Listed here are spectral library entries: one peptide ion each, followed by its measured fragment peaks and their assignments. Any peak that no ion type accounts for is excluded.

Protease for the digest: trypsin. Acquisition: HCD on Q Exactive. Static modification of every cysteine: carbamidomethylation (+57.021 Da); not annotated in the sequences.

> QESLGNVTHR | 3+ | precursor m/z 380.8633
110.071   36.5 imm(H)
112.087   13.8 imm(R-NH3)
156.592   9.4 y2 2+
158.092   13.4 y1-NH3
175.119   98.1 y1
207.113   58.8 y3 2+
240.097   12.6 b2-H2O
241.081   14.5 b2-NH3
312.178   47.0 y2
327.129   14.8 b3-H2O
333.667   18.0 y6-NH3 2+
342.181   29.3 y6 2+
396.196   9.8 y3-NH3
413.224   100.0 y3
440.214   9.8 b4-H2O
497.230   16.0 b5-H2O
512.292   26.3 y4
611.278   26.0 b6-H2O
626.333   9.8 y5
666.332   15.9 y6-NH3
683.358   48.5 y6
Match confidence: high